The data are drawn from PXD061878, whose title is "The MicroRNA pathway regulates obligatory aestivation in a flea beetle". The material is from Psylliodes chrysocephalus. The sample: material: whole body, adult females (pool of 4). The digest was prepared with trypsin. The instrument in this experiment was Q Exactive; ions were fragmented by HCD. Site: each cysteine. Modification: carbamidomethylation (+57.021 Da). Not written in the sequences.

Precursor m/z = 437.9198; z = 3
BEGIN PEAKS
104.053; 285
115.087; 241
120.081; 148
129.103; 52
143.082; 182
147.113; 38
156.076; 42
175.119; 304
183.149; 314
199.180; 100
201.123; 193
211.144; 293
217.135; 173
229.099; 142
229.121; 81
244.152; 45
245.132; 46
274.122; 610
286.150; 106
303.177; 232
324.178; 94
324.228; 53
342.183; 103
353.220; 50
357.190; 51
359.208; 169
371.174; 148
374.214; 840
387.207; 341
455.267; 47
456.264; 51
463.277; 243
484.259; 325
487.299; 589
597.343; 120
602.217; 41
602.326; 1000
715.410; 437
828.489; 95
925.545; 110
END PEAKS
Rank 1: AAMIPLLDLAQR, 99%
Elemental formula: C58H102N16O16S
Monoisotopic mass: 1310.7380 Da
Explained intensity: 85%
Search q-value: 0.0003
Protein match: NADH dehydrogenase [ubiquinone] flavoprotein 2, mitochondrial (PSYICH_LOCUS7637, A0A9P0CSK2)
Location: 71-82
Protein's organism: Psylliodes chrysocephalus
Observed mass: 1310.738 Da
Order not shown by the fragments: none
Fragment annotation:
y5 602.326
y3 374.214
b3 274.122
y4 487.299
y6 715.410
b4 387.207
b5 484.259
internal IP-CO 183.149
y1 175.119
internal IP 211.144
immonium M 104.053
y8²⁺ 463.277
a2 115.087
y2 303.177
b2 143.082
internal MI-CO 217.135
b6 597.343
y8 925.545
y2-NH3 286.150
internal MIP 342.183
y7 828.489
internal IPL 324.228
y3-NH3 357.190
a5 456.264
internal MIPL 455.267
internal MI 245.132
y4²⁺ 244.152